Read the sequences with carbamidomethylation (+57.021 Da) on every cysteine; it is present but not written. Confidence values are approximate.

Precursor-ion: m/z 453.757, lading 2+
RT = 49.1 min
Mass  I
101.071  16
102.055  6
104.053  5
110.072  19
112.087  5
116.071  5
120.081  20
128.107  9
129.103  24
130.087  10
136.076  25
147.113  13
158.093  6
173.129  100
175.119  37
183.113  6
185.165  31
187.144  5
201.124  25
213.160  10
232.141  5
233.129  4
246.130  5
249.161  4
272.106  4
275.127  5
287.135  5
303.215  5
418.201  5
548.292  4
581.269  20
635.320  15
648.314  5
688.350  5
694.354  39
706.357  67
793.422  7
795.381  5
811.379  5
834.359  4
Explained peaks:
| m/z | ion |
|---|---|
| 175.12 | y1 |
| 418.20 | y3 |
| 581.27 | y4 |
| 694.35 | y5 |
| 793.42 | y6 |
| 213.16 | b2 |
| 158.09 | y1-NH3 |
| 287.14 | y2-NH3 |
| 185.17 | a2 |
| 102.06 | imm(E) |
| 112.09 | imm(R-NH3) |
| 136.08 | imm(Y) |
Call: LVIYNER [confident, 99%]
PTMs: none
Formula: C41H67N11O12

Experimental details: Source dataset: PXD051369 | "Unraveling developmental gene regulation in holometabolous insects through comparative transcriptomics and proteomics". The sample was sourced from Bombyx mori. Conditions of this sample: material: whole animal; time: pupa, day 3 post-pupation; stage: pupa. Protease used: trypsin. Spectra were recorded on Orbitrap Exploris 480 using HCD fragmentation.